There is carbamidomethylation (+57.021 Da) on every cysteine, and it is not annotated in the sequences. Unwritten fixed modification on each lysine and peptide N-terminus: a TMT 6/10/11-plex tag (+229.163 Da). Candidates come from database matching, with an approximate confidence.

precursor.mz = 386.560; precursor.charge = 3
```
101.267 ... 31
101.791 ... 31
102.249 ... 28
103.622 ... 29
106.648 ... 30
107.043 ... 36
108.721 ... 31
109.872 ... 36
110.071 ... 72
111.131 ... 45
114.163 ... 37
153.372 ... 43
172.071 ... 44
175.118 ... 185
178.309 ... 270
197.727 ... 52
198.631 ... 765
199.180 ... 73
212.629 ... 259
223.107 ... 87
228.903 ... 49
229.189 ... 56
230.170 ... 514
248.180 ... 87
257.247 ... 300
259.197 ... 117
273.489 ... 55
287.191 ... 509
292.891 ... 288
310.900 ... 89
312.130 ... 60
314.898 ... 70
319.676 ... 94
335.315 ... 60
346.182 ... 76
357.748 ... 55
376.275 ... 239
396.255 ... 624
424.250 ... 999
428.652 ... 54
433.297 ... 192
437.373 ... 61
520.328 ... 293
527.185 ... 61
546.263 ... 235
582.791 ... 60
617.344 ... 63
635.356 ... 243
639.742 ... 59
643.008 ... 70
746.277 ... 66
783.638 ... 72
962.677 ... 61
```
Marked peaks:
376.28	y1 +K
433.30	y2 +G
520.33	y3 +S
635.36	y4 +D
287.19	b1 +G
424.25	b2 +H
212.63	b2²⁺
319.68	b4²⁺ +VD
617.34	y4-H2O
259.20	a1
396.26	a2
110.07	immonium H
230.17	tag ion
Peptide candidates:
1. GHVDSGK (confidence 99%)
Mods: only the fixed ones
Chemical formula: C44[13C]8H86N12[15N]2O15
Calculated monoisotopic mass: 1156.6606 Da
Bonds covered: 6 of 6
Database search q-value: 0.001
Precursor neutral mass: 1156.658 Da

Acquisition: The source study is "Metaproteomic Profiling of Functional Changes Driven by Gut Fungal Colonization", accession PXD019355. Sample from Mus musculus. Cleavage enzyme: trypsin. Instrument and fragmentation method: Orbitrap Fusion Lumos, HCD.